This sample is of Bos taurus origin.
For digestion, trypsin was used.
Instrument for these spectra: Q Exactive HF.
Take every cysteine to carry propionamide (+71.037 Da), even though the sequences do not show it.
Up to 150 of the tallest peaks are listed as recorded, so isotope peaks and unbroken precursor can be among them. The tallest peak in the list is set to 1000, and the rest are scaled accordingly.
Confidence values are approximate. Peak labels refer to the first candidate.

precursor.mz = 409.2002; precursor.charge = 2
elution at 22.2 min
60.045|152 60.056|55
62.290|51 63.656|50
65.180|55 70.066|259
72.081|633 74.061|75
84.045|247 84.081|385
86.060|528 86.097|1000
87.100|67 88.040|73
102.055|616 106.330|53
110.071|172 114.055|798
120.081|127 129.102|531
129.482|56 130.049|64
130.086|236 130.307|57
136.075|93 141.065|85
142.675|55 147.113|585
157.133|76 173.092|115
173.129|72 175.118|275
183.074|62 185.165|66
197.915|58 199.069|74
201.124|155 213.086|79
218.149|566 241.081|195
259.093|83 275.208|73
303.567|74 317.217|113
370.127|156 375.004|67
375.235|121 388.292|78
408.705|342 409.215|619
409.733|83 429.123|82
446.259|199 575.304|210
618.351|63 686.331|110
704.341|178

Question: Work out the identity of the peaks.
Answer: 72.081 imm V, 84.045 imm E-H2O, 84.081 imm K-NH3, 86.060 a1, 102.055 imm E, 114.055 b1, 129.102 y1-H2O, 130.086 y1-NH3, 147.113 y1, 201.124 y2-NH3, 218.149 y2, 241.081 internal-EE-H2O, 259.093 internal-EE, 317.217 y3, 446.259 y4, 575.304 y5, 686.331 y6-H2O, 704.341 y6

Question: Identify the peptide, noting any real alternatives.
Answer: [Acetyl]-AEEEVAK - secure

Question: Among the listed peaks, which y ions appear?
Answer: y1, y2, y3, y4, y5 and y6.

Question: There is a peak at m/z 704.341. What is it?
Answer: m/z 704.341 = y6; the last 6 residues (EEEVAK), charge 1+.